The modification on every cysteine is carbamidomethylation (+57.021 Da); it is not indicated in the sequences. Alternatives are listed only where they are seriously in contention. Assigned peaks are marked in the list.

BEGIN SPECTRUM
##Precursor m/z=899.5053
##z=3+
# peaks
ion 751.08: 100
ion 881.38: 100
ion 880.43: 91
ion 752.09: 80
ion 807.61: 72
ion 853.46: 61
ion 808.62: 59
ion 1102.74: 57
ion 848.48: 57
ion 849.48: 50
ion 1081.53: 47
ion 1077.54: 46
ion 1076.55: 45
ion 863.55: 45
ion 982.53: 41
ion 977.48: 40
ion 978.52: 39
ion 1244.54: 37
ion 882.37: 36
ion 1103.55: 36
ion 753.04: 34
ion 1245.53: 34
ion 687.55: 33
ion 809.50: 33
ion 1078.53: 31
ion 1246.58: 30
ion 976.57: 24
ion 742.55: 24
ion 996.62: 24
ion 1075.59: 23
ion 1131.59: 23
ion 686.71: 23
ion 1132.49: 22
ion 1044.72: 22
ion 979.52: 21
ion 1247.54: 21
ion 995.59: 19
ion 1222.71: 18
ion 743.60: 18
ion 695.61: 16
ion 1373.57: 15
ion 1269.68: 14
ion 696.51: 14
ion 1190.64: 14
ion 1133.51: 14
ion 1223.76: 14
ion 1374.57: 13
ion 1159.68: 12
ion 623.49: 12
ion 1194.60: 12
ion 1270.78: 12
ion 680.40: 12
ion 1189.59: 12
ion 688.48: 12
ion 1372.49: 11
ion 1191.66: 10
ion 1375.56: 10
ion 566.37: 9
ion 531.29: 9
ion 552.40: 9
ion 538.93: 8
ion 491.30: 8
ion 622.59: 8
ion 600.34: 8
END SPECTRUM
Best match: not identified

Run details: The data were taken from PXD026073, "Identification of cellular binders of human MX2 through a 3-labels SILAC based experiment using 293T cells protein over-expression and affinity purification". Organism: Homo sapiens. Experimental condition: strain: 293T; material: cell lysate; extract: streptavidin affinity purification. Protein digestion was performed with trypsin. The peptides were measured on LTQ Orbitrap Velos. The fragment scans are low resolution (about ±0.5 m/z).